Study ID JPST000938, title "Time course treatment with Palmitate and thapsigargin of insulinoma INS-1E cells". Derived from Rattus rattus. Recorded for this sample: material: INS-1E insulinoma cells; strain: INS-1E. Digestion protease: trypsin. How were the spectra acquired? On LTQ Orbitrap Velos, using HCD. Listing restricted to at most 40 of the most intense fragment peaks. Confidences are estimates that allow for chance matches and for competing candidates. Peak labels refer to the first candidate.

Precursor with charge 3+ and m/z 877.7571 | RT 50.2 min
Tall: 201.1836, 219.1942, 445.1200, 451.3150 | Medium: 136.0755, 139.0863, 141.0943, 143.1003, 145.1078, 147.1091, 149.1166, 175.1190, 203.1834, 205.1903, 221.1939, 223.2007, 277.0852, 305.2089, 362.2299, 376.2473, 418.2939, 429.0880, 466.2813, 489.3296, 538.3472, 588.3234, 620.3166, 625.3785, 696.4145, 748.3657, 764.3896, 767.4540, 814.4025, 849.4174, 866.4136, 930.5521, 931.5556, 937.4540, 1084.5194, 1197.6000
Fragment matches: {"136.0755": "immonium Y", "305.2089": "tag ion", "362.2299": "b1", "451.3150": "y1", "538.3472": "y2", "588.3234": "b3", "625.3785": "y3", "696.4145": "y4", "767.4540": "y5", "866.4136": "b5", "937.4540": "b6", "1084.5194": "b7", "1197.6000": "b8"}
Likeliest peptide: (+304.21)-GPEYDAFLDEFM(+15.99)EAASSK(+304.21)
ID confidence: high, 90%
Also possible: none found
Mods: an iTRAQ 8-plex tag on the N-terminus, oxidation on M12 and an iTRAQ 8-plex tag on K18
Elemental formula: C103[13C]14H175N25[15N]2O39S
Calculated monoisotopic mass: 2630.2672 Da
Share of listed intensity explained: 28%
Bonds covered: 11 of 17
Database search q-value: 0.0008
Observed mass: 2630.249 Da
Order not fixed by the main ion series: P2-E3, Y4-D5, D9-E13